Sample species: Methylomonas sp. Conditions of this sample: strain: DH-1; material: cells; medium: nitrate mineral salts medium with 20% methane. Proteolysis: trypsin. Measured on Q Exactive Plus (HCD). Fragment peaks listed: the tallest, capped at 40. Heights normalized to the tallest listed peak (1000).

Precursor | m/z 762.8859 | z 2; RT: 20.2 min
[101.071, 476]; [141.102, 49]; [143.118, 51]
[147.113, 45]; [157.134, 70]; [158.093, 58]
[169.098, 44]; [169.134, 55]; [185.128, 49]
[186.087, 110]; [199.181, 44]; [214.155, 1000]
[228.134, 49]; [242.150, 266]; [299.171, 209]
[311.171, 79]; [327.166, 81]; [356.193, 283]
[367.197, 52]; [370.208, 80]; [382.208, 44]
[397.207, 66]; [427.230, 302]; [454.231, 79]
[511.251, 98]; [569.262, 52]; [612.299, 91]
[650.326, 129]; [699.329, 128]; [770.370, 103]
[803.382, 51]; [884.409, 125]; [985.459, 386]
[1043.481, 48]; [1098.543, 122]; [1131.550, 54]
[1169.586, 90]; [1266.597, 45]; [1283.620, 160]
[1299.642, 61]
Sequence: [Carbamidomethyl]-ALNAITNASTNSYK
Confidence: 0.65
Also possible: other - 0.35
Neutral mass: 1523.757 Da
Matched peaks:
[101.071, 476] = a1; [141.102, 49] = ?; [143.118, 51] = ?
[147.113, 45] = y1; [157.134, 70] = AI-CO internal; [158.093, 58] = NA-CO internal
[169.098, 44] = ?; [169.134, 55] = ?; [185.128, 49] = AI internal
[186.087, 110] = NA internal; [199.181, 44] = ?; [214.155, 1000] = a2
[228.134, 49] = LN internal; [242.150, 266] = b2; [299.171, 209] = LNA internal
[311.171, 79] = ?; [327.166, 81] = ?; [356.193, 283] = b3
[367.197, 52] = ?; [370.208, 80] = ?; [382.208, 44] = ?
[397.207, 66] = y3; [427.230, 302] = b4; [454.231, 79] = ?
[511.251, 98] = y4; [569.262, 52] = ?; [612.299, 91] = y5
[650.326, 129] = ?; [699.329, 128] = y6; [770.370, 103] = y7
[803.382, 51] = ?; [884.409, 125] = y8; [985.459, 386] = y9
[1043.481, 48] = ?; [1098.543, 122] = y10; [1131.550, 54] = ?
[1169.586, 90] = y11; [1266.597, 45] = y12-NH3; [1283.620, 160] = y12
[1299.642, 61] = ?